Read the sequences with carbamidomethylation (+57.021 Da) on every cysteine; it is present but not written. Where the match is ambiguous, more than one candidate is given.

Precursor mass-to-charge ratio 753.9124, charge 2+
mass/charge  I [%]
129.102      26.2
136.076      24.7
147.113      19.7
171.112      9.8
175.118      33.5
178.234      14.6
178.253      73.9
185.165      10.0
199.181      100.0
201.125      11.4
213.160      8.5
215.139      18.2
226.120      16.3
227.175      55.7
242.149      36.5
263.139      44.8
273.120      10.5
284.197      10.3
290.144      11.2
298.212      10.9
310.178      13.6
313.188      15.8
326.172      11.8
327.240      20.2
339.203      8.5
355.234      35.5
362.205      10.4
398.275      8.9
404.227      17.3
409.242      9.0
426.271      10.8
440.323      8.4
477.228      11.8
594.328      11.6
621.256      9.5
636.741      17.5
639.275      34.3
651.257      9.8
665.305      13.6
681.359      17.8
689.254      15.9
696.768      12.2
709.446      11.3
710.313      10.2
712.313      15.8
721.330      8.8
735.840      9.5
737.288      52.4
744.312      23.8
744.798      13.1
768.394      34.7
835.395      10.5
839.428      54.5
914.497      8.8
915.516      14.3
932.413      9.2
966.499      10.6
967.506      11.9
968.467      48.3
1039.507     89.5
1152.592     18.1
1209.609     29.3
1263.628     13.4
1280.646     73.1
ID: IIAGLAEASSGQVYK
Probability correct: 99%
Modifications: none | Error: +0.9 ppm | Share of listed intensity explained: 57% | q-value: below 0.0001 | Observed mass: 1505.810 Da | Residues the ladder does not order: G11-Q12
Peak annotations: 129.10 (y1-H2O); 136.08 (imm Y); 147.11 (y1); 171.11 (internal GL); 199.18 (a2); 227.18 (b2); 242.15 (internal IAG); 263.14 (internal VY); 273.12 (internal SGQ); 298.21 (b3); 310.18 (y2); 313.19 (internal AGLA); 327.24 (a4); 355.23 (b4); 409.24 (y3); 594.33 (y5); 681.36 (y6); 768.39 (y7); 839.43 (y8); 968.47 (y9); 1039.51 (y10); 1152.59 (y11); 1209.61 (y12); 1263.63 (y13-NH3); 1280.65 (y13)

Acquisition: The analysed material came from Moorella thermoacetica ATCC 39073. Recorded for this sample: strain: ATCC 39073. The proteins had been digested by trypsin. Spectra were acquired by HCD fragmentation; the instrument was Orbitrap Fusion Lumos.